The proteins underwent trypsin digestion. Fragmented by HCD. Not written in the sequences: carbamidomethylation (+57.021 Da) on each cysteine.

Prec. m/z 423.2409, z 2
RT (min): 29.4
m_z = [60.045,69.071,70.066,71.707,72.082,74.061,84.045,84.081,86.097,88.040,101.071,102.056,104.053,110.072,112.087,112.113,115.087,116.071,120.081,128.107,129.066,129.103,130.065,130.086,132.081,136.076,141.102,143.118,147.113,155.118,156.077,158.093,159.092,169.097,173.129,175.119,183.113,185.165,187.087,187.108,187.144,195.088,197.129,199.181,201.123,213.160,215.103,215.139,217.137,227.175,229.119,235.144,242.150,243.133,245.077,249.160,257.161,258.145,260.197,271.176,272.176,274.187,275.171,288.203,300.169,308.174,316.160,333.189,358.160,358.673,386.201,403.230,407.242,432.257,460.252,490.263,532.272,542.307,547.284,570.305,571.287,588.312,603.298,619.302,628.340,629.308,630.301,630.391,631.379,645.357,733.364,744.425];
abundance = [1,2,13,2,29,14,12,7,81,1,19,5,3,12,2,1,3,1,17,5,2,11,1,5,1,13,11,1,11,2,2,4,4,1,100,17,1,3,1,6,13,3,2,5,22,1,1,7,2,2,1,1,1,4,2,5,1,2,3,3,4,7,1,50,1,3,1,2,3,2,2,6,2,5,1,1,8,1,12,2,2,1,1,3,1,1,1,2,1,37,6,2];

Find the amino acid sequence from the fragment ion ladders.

Precursor (2+) at m/z 423.2409: neutral mass 844.467 Da.

y ladder as read from the C-terminus, with water plus a proton (19.018) as the base:
y1 175.119: +156.101 = R
y2 288.203: +113.084 = L/I
y3 403.230: +115.027 = D
y4 532.272: +129.042 = E
y5 645.357: +113.085 = L/I
y6 744.425: +99.068 = V
Taking the last y ion from MH+ leaves 101.05 = T

Answer: the peptide is TVLEDIR, with calculated mass 844.465 Da. The mass differences alone cannot distinguish L from I.

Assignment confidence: 0.99
Peak labels:
m/z 175.119: y1+
m/z 288.203: y2+
m/z 403.230: y3+
m/z 532.272: y4+
m/z 645.357: y5+
m/z 744.425: y6+
m/z 201.123: b2+
m/z 158.093: y1-NH3+
m/z 271.176: y2-NH3+
m/z 386.201: y3-NH3+
m/z 183.113: b2-H2O+
m/z 74.061: a1+
m/z 173.129: a2+
m/z 185.165: VL-CO internal
m/z 213.160: VL internal
m/z 215.139: LE-CO internal
m/z 229.119: DI internal
m/z 243.133: LE internal
m/z 245.077: ED internal
m/z 358.160: LED internal
m/z 72.082: imm(V)
m/z 84.045: imm(E-H2O)
m/z 86.097: imm(L/I)
m/z 88.040: imm(D)
m/z 102.056: imm(E)
m/z 112.087: imm(R-NH3)